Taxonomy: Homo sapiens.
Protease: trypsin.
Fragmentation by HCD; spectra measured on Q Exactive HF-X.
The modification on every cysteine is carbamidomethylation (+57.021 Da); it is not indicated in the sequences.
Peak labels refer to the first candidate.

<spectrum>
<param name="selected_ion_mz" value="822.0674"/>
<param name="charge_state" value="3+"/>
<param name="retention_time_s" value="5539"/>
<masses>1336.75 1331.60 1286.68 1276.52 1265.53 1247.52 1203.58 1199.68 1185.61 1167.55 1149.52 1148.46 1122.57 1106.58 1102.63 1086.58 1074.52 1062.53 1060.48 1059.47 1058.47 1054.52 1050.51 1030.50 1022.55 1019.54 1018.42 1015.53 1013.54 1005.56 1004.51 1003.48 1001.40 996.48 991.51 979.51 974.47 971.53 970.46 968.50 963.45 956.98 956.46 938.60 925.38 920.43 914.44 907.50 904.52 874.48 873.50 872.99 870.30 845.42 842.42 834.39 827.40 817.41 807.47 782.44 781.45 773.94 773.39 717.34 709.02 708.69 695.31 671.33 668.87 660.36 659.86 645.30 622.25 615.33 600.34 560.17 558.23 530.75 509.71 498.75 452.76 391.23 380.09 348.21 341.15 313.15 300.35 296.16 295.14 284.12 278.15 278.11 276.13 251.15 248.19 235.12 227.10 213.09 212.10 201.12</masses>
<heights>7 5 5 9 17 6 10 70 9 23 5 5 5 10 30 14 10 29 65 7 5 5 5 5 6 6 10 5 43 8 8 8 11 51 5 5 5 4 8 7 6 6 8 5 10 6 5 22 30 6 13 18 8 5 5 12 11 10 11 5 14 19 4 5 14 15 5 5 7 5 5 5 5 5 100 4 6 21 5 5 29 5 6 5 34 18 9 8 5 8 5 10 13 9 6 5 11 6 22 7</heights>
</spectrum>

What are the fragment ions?
201.12 int(LS); 212.10 b(3); 213.09 int(PD); 227.10 int(EP); 235.12 int(HP); 251.15 int(LH); 278.15 int(PTP-H2O); 284.12 int(PGE); 296.16 int(PTP); 313.15 a(4); 341.15 b(4); 380.09 int(PDS[Phospho]); 452.76 y(8)(2+); 600.34 y(11)(2+); 622.25 b(7)-H3PO4; 659.86 y(12)-H2O(2+); 660.36 y(12)-NH3(2+); 668.87 y(12)(2+); 773.94 y(14)(2+); 807.47 y(7); 872.99 y(16)(2+); 904.52 y(8); 907.50 y(17)-H3PO4(2+); 1005.56 y(9); 1013.54 y(19)-H3PO4(2+); 1030.50 b(11)-H3PO4; 1062.53 y(19)(2+); 1102.63 y(10); 1106.58 y(21)-H3PO4(2+); 1167.55 b(12)-H3PO4; 1199.68 y(11); 1247.52 b(12)-H2O; 1265.53 b(12); 1336.75 y(12)

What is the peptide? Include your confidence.
GPGEPDS[Phospho]PTPLHPPTPPILSTDR[Label:13C(6)]
Match confidence: 98%
Close rivals: none close

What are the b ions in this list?
b3, b4 and b12.

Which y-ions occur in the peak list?
y7, y8, y9, y10, y11, y12, y14, y16 and y19.

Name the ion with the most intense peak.
Ion y(11)(2+) is the peak at m/z 600.34: the last 11 residues (PPTPPILSTDR), charge 2+.